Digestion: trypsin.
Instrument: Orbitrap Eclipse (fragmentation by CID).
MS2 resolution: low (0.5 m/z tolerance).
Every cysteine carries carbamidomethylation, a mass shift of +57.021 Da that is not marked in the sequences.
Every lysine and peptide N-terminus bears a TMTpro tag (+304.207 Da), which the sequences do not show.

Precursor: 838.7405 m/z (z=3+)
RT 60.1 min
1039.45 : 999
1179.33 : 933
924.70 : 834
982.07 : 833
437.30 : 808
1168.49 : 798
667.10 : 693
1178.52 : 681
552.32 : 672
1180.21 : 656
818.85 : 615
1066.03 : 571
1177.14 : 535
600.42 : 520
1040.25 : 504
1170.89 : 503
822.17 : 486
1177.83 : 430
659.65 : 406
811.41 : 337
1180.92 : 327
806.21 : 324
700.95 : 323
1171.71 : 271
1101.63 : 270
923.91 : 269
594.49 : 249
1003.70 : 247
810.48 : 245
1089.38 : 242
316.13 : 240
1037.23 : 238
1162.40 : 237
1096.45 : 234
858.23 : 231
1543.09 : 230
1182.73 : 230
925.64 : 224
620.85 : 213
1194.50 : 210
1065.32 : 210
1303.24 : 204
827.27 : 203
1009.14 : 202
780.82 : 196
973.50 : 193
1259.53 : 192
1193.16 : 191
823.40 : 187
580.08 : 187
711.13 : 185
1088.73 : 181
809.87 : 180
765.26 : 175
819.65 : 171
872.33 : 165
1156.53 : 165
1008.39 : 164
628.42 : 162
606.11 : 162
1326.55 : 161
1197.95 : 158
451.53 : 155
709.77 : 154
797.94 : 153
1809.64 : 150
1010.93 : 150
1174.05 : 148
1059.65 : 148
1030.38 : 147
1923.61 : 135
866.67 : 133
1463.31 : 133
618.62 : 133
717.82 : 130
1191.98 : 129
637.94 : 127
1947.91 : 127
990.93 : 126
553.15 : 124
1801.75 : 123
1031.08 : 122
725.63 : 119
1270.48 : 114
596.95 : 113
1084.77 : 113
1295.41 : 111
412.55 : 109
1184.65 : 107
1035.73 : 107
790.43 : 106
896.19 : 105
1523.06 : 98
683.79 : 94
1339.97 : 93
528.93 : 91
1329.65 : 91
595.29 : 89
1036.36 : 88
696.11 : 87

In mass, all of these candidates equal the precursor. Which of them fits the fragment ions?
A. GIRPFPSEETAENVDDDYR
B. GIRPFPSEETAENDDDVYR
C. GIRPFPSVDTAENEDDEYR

GIRPFPSEETAENDDDVYR, candidate B.

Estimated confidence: firm, 99%
Assignments: 437.30 is y3 | 552.32 is y4 | 667.10 is y5 | 1096.45 is y9 | 1326.55 is y11 | 1059.65 is b7 | 659.65 is b9^2 | 709.77 is b10^2 | 809.87 is b12^2 | 924.70 is b14^2 | 982.07 is b15^2 | 1039.45 is b16^2 | 1089.38 is b17^2 | 1170.89 is b18^2 | 765.26 is y6-NH3 | 1008.39 is y8-NH3 | 700.95 is b10-H2O^2 | 553.15 is y4 13C